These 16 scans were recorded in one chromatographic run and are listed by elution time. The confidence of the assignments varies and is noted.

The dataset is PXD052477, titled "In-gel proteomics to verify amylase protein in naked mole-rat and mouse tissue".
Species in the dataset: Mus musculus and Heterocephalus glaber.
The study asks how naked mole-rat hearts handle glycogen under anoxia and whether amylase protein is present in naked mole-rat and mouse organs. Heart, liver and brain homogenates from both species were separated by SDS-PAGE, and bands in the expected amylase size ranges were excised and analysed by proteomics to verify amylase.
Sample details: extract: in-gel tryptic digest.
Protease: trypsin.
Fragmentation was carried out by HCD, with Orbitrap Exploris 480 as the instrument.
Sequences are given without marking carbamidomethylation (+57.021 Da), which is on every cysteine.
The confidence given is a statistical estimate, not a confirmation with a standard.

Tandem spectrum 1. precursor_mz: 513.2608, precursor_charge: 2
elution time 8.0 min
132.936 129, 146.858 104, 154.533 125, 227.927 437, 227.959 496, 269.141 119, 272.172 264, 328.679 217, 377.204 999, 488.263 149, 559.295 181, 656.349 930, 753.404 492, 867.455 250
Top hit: ASGGPPAGQQR
Chance of being right: 0.99
Precursor mass error: +2.0 ppm
Share of listed intensity explained: 66%
Bond coverage: 5 of 10
Peak labels:
- 328.679: y6 2+
- 377.204: y7 2+
- 488.263: y4
- 559.295: y5
- 656.349: y6
- 753.404: y7
- 867.455: y9

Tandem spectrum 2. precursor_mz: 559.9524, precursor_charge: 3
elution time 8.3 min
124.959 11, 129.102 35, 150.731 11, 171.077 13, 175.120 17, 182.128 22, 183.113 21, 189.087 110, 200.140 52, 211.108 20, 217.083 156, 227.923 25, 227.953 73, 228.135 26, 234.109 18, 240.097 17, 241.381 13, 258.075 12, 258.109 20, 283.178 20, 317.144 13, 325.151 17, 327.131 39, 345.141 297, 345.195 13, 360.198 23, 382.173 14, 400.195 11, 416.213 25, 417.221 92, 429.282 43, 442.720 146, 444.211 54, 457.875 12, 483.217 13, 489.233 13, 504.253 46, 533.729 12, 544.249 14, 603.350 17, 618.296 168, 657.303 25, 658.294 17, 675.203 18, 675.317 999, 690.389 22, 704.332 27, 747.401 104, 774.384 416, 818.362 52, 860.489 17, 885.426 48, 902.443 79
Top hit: KSTGDSQNLGSSSPGKK
Chance of being right: 0.90
Precursor mass error: +1.4 ppm
Share of listed intensity explained: 9%
Bond coverage: 7 of 16
Peak labels:
- 129.102: y1-H2O
- 429.282: y4
- 489.233: b5
- 603.350: y6
- 690.389: y7
- 704.332: b7
- 747.401: y8
- 818.362: b8
- 860.489: y9

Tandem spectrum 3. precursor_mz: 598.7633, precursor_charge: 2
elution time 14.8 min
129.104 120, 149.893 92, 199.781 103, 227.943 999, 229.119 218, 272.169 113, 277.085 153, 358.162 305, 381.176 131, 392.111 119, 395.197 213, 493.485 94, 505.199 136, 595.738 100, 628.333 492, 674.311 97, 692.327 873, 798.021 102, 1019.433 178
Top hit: IDEM(ox)PEATM(ox)K
Chance of being right: 0.90
Precursor mass error: +1.6 ppm
Share of listed intensity explained: 57%
Bond coverage: 4 of 9
Peak labels:
- 129.104: y1-H2O
- 229.119: b2
- 358.162: b3
- 392.111: internal DEM(ox)
- 395.197: y3
- 505.199: b4
- 628.333: y6-CH4SO
- 692.327: y6
- 1019.433: y9-CH4SO

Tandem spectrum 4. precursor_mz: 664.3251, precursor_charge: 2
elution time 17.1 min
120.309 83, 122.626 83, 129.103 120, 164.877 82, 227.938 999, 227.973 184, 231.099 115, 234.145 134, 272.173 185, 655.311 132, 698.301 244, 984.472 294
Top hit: ETLTGKYGEDSK
Chance of being right: 0.90
Precursor mass error: +4.0 ppm
Share of listed intensity explained: 39%
Bond coverage: 4 of 11
Peak labels:
- 129.103: y1-H2O
- 231.099: b2
- 234.145: y2
- 655.311: prec-H2O 2+
- 698.301: y6
- 984.472: y9

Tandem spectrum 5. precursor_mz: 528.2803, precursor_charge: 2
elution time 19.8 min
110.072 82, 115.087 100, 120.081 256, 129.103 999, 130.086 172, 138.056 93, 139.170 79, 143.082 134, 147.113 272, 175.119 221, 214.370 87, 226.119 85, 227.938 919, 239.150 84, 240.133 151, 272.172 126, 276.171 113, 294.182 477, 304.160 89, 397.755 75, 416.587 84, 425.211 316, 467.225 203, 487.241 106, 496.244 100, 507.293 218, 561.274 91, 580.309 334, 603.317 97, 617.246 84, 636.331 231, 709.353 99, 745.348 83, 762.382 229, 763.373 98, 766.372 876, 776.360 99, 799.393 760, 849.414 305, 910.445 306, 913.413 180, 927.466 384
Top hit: KQYEGGVFK
Chance of being right: 0.99
Precursor mass error: +1.2 ppm
Share of listed intensity explained: 48%
Bond coverage: 6 of 8
Organism: Heterocephalus glaber
Peak labels:
- 120.081: immonium F
- 129.103: y1-H2O
- 130.086: y1-NH3
- 147.113: y1
- 239.150: b2-H2O
- 240.133: b2-NH3
- 276.171: y2-H2O
- 294.182: y2
- 507.293: y5
- 636.331: y6
- 745.348: b7-NH3
- 762.382: b7
- 799.393: y7
- 910.445: y8-NH3
- 927.466: y8
Likely interfering peptide: AAM(ox)GELYER/2 at m/z 528.25, with b2 143.082, y1 175.119, y2 304.160, y3 467.225, y4 580.309, y5 709.353, y6 766.372, y7 913.413

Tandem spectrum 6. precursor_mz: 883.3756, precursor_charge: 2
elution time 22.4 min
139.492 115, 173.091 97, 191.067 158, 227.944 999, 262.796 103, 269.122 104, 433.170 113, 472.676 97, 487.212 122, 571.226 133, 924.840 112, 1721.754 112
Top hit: TAENATSGETLEENGAGD
Chance of being right: 0.60
Close rivals: another sequence or form (prob. 0.40)
Peak labels:
- 173.091: b2
- 191.067: y2
- 433.170: y5
- 487.212: b5
- 571.226: b6-NH3

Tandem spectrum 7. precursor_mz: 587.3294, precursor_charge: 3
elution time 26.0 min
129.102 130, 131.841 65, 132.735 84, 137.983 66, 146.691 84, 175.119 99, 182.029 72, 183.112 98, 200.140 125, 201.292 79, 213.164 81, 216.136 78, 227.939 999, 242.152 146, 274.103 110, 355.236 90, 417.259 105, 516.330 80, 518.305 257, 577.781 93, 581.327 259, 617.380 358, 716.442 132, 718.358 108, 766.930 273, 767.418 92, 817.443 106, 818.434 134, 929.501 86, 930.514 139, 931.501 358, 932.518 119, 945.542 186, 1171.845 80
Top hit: QVSDAVSKGATVVTGGKR
Chance of being right: 0.90
Precursor mass error: +4.3 ppm
Share of listed intensity explained: 35%
Bond coverage: 7 of 17
Peak labels:
- 175.119: y1
- 200.140: a2
- 274.103: internal SDA
- 417.259: y4
- 518.305: y5
- 581.327: prec-H2O 3+
- 617.380: y6
- 716.442: y7
- 766.930: y16 2+
- 945.542: y10

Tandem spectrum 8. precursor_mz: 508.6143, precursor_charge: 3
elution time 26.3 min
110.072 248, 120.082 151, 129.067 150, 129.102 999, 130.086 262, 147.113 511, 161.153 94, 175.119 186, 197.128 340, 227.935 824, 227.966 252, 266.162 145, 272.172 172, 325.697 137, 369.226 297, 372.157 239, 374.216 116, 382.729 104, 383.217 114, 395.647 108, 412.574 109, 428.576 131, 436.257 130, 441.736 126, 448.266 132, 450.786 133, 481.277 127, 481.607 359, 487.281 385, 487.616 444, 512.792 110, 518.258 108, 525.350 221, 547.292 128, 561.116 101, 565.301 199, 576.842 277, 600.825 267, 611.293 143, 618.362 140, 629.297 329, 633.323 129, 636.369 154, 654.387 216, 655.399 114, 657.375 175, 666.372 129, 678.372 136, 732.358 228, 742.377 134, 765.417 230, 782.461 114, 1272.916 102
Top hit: (pyro)-QIM(ox)KEIQEHKIK
Chance of being right: 0.99
Precursor mass error: +2.2 ppm
Share of listed intensity explained: 50%
Bond coverage: 7 of 11
Peak labels:
- 110.072: immonium H
- 129.102: y1-H2O
- 130.086: y1-NH3
- 147.113: y1
- 197.128: a2
- 372.157: b3
- 382.729: y6-H2O 2+
- 383.217: y6-NH3 2+
- 436.257: b4-CH4SO
- 448.266: y7 2+
- 487.281: prec-CH4SO 3+
- 487.616: prec-CH4SO 3+ 13C
- 512.792: y8 2+
- 525.350: y4
- 576.842: y9 2+
- 611.293: b5-H2O
- 629.297: b5
- 654.387: y5
- 742.377: b6
- 765.417: y6-NH3
- 782.461: y6

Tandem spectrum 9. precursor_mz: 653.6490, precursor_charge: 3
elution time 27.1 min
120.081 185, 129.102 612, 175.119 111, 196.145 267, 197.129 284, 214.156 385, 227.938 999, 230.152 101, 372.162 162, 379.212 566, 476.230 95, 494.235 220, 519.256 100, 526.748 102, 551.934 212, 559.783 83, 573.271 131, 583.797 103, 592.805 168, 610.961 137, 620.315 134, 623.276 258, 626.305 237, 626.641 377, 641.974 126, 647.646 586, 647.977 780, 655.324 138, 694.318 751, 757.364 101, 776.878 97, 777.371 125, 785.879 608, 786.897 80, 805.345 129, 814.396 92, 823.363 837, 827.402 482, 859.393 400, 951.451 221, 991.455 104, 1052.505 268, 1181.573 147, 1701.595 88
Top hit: QIM(ox)GGFKETKEAEDGFR
Chance of being right: 0.99
Precursor mass error: +2.4 ppm
Share of listed intensity explained: 66%
Bond coverage: 13 of 16
Peak labels:
- 120.081: immonium F
- 175.119: y1
- 214.156: a2
- 230.152: internal TK
- 372.162: b3-NH3
- 379.212: y3
- 476.230: y8 2+
- 494.235: y4
- 526.748: y9 2+
- 559.783: b10-H2O 2+
- 610.961: y16 3+
- 623.276: y5
- 647.646: prec-H2O 3+
- 647.977: prec-NH3 3+
- 655.324: y11 2+
- 694.318: y6
- 757.364: y13 2+
- 776.878: y14-H2O 2+
- 777.371: y14-NH3 2+
- 785.879: y14 2+
- 805.345: y7-H2O
- 823.363: y7
- 827.402: y15-CH4SO 2+
- 859.393: y15 2+
- 951.451: y8
- 991.455: b9-NH3
- 1052.505: y9

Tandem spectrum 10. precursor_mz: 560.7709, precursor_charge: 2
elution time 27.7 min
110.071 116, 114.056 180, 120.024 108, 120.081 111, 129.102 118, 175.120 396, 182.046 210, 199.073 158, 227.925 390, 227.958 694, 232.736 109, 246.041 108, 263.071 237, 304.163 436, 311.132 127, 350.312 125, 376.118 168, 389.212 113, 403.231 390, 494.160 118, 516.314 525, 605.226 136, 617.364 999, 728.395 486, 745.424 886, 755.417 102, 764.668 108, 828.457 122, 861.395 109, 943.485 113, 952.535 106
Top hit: (ac)-ADM(ox)QTLVER
Chance of being right: 0.99
Precursor mass error: +3.8 ppm
Share of listed intensity explained: 63%
Bond coverage: 7 of 8
Peak labels:
- 114.056: b1
- 175.120: y1
- 263.071: internal DM(ox)
- 304.163: y2
- 376.118: b3
- 403.231: y3
- 516.314: y4
- 605.226: b5
- 617.364: y5
- 728.395: y6-NH3
- 745.424: y6
- 828.457: y7-CH4SO
- 943.485: y8-CH4SO

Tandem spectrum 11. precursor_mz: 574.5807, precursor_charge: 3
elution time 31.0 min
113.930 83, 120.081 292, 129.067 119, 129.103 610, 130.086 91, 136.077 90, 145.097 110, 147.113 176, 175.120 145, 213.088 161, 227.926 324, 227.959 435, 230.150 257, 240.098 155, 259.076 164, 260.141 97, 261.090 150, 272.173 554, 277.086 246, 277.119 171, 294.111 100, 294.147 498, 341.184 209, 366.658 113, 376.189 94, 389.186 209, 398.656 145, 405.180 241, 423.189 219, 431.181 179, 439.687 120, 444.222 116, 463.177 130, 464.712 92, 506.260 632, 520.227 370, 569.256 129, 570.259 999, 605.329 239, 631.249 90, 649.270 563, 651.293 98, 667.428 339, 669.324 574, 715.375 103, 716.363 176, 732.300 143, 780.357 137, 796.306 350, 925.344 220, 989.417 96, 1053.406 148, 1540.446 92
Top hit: KMEMEM(ox)EQVFEM(ox)K
Chance of being right: 0.99
Precursor mass error: +1.3 ppm
Share of listed intensity explained: 65%
Bond coverage: 11 of 12
Peak labels:
- 120.081: immonium F
- 129.103: y1-H2O
- 130.086: y1-NH3
- 147.113: y1
- 230.150: y2-CH4SO
- 259.076: internal EM(ox)-H2O
- 260.141: b2
- 261.090: internal ME
- 277.086: internal EM(ox)
- 277.119: y2-NH3
- 294.147: y2
- 376.189: internal VFE
- 389.186: b3
- 398.656: b6 2+
- 405.180: y3-H2O
- 423.189: y3
- 463.177: b7 2+
- 506.260: y4-CH4SO
- 520.227: b4
- 570.259: y4
- 605.329: y5-CH4SO
- 631.249: b5-H2O
- 649.270: b5
- 669.324: y5
- 780.357: y6-NH3
- 796.306: b6
- 925.344: b7
- 1053.406: b8

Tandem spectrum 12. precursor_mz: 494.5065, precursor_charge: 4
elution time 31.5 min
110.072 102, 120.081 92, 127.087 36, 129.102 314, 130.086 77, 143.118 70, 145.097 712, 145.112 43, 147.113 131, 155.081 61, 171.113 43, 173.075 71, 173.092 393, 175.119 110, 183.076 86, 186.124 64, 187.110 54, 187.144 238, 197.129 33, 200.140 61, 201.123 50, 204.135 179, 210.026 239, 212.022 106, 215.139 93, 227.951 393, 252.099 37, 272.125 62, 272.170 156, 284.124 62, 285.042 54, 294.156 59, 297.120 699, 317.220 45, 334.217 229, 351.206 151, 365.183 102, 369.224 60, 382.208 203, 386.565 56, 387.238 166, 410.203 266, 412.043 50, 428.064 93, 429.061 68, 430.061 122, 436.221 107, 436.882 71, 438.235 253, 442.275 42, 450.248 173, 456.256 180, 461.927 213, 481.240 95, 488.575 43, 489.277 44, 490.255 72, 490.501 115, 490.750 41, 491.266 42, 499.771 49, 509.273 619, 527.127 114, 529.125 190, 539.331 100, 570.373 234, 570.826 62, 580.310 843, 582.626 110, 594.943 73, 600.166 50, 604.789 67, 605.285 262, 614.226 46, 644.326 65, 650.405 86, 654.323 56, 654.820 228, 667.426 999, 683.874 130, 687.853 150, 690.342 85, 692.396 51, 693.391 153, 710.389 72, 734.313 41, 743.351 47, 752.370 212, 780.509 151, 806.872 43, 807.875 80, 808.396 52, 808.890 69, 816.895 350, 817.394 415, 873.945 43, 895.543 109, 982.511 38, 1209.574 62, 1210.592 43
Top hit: KTLEEAIRSDTSGHFQR
Chance of being right: 0.90
Precursor mass error: +2.5 ppm
Share of listed intensity explained: 14%
Bond coverage: 8 of 16
Peak labels:
- 110.072: immonium H
- 120.081: immonium F
- 175.119: y1
- 294.156: y4 2+
- 450.248: y3
- 490.255: prec-NH3 4+
- 582.626: y15 3+
- 644.326: y5
- 687.853: y12 2+
- 752.370: y13 2+
- 807.875: y14-H2O 2+
- 816.895: y14 2+
- 817.394: y14 2+ 13C

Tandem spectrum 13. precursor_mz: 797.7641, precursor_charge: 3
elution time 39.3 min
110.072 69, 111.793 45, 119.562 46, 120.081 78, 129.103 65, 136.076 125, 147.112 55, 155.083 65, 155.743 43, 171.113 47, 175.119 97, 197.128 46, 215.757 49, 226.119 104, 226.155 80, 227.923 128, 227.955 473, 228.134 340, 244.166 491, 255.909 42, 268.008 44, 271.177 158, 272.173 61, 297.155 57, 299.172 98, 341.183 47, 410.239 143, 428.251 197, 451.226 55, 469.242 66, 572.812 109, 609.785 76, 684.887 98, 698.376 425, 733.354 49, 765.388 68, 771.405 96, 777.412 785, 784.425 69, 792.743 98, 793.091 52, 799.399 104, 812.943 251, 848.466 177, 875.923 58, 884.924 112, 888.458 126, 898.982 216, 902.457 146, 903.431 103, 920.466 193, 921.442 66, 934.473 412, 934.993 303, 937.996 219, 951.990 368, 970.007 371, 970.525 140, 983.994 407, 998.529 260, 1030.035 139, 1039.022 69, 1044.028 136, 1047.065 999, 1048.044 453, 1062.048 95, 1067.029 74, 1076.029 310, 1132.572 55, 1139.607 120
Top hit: LGGAPGAATAGAQGVSPSPSAILERR
Chance of being right: 0.90
Precursor mass error: +1.6 ppm
Share of listed intensity explained: 30%
Bond coverage: 12 of 25
Organism: Heterocephalus glaber
Peak labels:
- 171.113: b2
- 175.119: y1
- 226.119: internal GAP
- 228.134: b3
- 271.177: a4
- 297.155: internal APGA
- 299.172: b4
- 341.183: internal GVSP
- 469.242: internal PGAATA
- 684.887: y13 2+
- 784.425: y15 2+
- 812.943: y16 2+
- 848.466: y17 2+
- 898.982: y18 2+
- 970.007: y20 2+
- 998.529: y21 2+
- 1047.065: y22 2+
- 1139.607: y25 2+

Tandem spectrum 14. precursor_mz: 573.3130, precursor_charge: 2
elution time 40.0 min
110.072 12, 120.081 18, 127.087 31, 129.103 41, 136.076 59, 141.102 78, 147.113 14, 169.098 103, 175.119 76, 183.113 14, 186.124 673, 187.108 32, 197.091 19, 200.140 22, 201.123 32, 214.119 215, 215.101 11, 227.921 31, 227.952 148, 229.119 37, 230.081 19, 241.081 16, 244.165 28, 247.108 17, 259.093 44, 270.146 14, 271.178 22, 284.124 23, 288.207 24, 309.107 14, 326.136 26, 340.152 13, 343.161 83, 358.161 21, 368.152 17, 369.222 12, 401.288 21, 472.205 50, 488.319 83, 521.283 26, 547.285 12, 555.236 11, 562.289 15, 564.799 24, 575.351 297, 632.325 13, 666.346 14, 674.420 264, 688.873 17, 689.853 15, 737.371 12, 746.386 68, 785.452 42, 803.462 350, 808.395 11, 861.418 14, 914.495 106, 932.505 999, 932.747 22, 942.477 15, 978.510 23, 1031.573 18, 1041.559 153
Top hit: NVEEVSSLLR
Chance of being right: 0.99
Precursor mass error: +2.3 ppm
Share of listed intensity explained: 77%
Bond coverage: 8 of 9
Peak labels:
- 169.098: internal VS-H2O
- 175.119: y1
- 183.113: internal SL-H2O
- 186.124: a2
- 187.108: internal VS
- 197.091: b2-NH3
- 201.123: internal SL
- 214.119: b2
- 229.119: internal VE
- 241.081: internal EE-H2O
- 259.093: internal EE
- 271.178: y2-NH3
- 326.136: b3-NH3
- 340.152: internal VEE-H2O
- 343.161: b3
- 358.161: internal VEE
- 401.288: y3
- 472.205: b4
- 488.319: y4
- 564.799: prec-NH3 2+
- 575.351: y5
- 674.420: y6
- 785.452: y7-H2O
- 803.462: y7
- 914.495: y8-H2O
- 932.505: y8
- 1031.573: y9

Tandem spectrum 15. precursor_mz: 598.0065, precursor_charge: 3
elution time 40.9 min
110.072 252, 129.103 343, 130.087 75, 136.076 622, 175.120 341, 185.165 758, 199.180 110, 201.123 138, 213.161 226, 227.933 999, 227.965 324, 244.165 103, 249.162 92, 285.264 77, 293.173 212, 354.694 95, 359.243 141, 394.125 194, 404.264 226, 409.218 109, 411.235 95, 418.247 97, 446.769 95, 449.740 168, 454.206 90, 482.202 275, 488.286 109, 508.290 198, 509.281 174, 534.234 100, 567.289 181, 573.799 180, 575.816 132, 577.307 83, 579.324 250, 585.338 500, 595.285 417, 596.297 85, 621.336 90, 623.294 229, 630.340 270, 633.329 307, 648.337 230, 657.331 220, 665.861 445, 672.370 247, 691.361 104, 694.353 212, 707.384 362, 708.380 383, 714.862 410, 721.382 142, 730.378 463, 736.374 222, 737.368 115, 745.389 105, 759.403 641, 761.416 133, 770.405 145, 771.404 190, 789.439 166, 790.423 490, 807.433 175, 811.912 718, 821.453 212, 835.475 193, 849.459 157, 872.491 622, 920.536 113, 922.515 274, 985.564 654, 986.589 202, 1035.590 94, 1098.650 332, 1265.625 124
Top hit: LVSQEHLLLSSPEALR
Chance of being right: 0.99
Precursor mass error: +4.8 ppm
Share of listed intensity explained: 36%
Bond coverage: 10 of 15
Peak labels:
- 110.072: immonium H
- 175.120: y1
- 185.165: a2
- 213.161: b2
- 293.173: y5 2+
- 359.243: y3
- 482.202: internal SQEH
- 488.286: y4
- 585.338: y5
- 672.370: y6
- 694.353: b6
- 708.380: b13-H2O 2+
- 759.403: y7
- 789.439: b7-H2O
- 790.423: y14 2+
- 807.433: b7
- 872.491: y8
- 920.536: b8
- 985.564: y9
- 1098.650: y10
Likely interfering peptide: DNGKHALIIYDDLSKQAVAYR/4 at m/z 598.32, with y3 409.218, y4 508.290, y5 579.324, b6 623.294, y6 707.384, b7 736.374, b8 849.459, y8 922.515

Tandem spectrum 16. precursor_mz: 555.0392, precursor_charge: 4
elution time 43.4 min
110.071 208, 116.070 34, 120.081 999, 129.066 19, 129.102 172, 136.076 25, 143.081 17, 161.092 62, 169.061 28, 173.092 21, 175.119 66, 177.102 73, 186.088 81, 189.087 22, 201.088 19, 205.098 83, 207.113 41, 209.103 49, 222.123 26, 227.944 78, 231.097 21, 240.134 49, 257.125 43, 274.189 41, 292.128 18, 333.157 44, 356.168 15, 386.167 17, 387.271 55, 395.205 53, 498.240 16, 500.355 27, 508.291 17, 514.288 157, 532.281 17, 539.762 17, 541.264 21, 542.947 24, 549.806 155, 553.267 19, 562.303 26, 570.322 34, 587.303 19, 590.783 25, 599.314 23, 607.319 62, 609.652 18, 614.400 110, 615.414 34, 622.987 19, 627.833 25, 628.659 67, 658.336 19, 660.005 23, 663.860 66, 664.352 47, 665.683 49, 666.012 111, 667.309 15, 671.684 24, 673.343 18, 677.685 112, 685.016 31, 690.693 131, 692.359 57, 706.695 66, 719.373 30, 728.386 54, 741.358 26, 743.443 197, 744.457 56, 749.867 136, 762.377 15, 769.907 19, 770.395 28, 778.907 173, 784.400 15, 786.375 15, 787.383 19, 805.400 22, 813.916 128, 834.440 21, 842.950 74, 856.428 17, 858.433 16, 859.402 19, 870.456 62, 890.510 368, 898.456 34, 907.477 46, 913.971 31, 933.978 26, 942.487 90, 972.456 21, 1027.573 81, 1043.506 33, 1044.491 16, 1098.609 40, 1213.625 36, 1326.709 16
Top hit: FGQAEKTELDAHFENLLVR
Chance of being right: 0.99
Precursor mass error: +2.3 ppm
Share of listed intensity explained: 62%
Bond coverage: 18 of 18
Peak labels:
- 110.071: immonium H
- 120.081: immonium F
- 173.092: internal AE-CO
- 175.119: y1
- 177.102: a2
- 186.088: internal GQ
- 201.088: internal AE
- 205.098: b2
- 209.103: internal AH
- 231.097: internal TE
- 257.125: internal GQA
- 274.189: y2
- 333.157: b3
- 386.167: internal GQAE
- 387.271: y3
- 500.355: y4
- 514.288: y8 2+
- 549.806: y9 2+
- 562.303: y14 3+
- 607.319: y10 2+
- 614.400: y5
- 663.860: y11 2+
- 671.684: y17 3+
- 690.693: y18 3+
- 719.373: y12-H2O 2+
- 728.386: y12 2+
- 743.443: y6
- 762.377: b7
- 769.907: y13-H2O 2+
- 770.395: y13-NH3 2+
- 778.907: y13 2+
- 834.440: y14-NH3 2+
- 842.950: y14 2+
- 859.402: b15 2+
- 890.510: y7
- 907.477: y15 2+
- 933.978: y16-H2O 2+
- 1027.573: y8
- 1098.609: y9
- 1213.625: y10
- 1326.709: y11